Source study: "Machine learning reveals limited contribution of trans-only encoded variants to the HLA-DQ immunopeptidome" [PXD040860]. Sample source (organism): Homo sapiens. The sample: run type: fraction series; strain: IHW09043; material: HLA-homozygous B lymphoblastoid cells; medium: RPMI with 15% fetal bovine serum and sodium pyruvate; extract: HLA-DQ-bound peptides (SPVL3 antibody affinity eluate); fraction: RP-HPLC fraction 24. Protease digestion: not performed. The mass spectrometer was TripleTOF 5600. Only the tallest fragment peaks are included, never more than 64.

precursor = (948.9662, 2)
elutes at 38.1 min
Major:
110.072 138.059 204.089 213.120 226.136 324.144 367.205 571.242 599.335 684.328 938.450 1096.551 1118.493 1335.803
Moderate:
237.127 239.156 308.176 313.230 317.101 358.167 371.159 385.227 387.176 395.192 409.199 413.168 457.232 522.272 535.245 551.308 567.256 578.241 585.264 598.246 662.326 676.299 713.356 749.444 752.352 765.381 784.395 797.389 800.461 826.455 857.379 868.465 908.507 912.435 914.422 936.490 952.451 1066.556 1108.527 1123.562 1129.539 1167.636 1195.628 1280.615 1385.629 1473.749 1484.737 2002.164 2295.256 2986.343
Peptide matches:
1. ALDLGFGDAVHVYDGPGPP: near certain
Chemical formula: C87H125N21O27
Calculated mass: 1895.9054 Da
Precursor mass error: +6.6 ppm
Share of listed intensity explained: 30%
Backbone bonds with an ion: 9 of 18
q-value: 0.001
Protein match: Low-density lipoprotein receptor-related protein 10 (LRP10, Q7Z4F1)
Measured neutral mass: 1895.918 Da
Stretches of unproven order: A1-L4, G5-F6, G7-D8, A9-V10, Y13-D14, P16-G17
Interpreted peaks: 213.120 y2 | 599.335 b6-H2O | 110.072 immonium H | 1096.551 b11 | 938.450 y9 | 684.328 y7-H2O | 367.205 y4 | 308.176 int AVH | 1484.737 y15 | 1473.749 b14 | 1280.615 y13 | 1195.628 b12 | 1167.636 a12 | 1108.527 y11